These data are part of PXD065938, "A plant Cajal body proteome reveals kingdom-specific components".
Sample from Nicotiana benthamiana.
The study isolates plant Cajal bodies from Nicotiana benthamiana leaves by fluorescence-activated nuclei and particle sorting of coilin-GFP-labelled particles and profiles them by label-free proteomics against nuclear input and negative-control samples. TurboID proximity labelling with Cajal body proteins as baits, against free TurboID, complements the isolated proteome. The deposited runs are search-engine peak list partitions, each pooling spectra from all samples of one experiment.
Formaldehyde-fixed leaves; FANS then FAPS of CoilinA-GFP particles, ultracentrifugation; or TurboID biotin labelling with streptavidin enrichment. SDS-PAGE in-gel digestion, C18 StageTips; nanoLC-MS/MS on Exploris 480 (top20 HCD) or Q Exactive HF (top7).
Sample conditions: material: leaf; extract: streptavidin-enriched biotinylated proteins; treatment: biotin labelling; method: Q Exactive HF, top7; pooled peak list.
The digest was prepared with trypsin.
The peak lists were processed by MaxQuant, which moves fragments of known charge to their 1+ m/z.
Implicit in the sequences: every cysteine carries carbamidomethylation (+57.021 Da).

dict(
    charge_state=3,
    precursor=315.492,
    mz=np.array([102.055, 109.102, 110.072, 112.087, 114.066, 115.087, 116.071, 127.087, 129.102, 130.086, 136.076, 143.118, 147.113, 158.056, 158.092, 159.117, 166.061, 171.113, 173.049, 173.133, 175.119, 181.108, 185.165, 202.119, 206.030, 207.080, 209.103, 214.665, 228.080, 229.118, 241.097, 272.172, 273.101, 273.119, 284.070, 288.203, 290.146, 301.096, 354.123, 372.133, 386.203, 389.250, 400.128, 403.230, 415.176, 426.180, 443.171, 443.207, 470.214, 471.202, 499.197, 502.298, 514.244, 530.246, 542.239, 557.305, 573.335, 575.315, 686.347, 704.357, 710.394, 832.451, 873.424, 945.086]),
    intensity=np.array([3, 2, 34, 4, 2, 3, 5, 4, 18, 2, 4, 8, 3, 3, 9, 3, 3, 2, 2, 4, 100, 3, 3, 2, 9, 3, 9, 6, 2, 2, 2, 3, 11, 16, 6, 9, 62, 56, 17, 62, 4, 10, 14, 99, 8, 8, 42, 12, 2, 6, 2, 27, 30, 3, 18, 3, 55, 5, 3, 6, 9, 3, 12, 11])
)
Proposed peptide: AM[+31.9898]HAVIDR
How sure: fairly high
Mods: dioxidation on M2 | Formula: C38H65N13O13S | Calculated monoisotopic mass: 943.4545 Da | Share of listed intensity explained: 80% | Observed mass: 943.454 Da
Matched peaks: 175.12 y1, 403.23 y3, 290.15 y2, 372.13 b3, 301.10 int. M[+31.9898]H, 573.34 y5, 443.17 b4, 110.07 H immonium, 514.24 a5, 502.30 y4, 542.24 b5, 354.12 b3-H2O, 273.12 y2-NH3, 873.42 y7, 273.10 int. M[+31.9898]H-CO, 710.39 y6, 209.10 int. HA, 158.09 y1-NH3, 415.18 a4, 143.12 int. AV-CO, 471.20 int. M[+31.9898]HAV, 386.20 y3-NH3, 112.09 R-NH3 immonium, 181.11 int. HA-CO, 207.08 a2, 171.11 int. AV, 202.12 y3^2+, 229.12 int. ID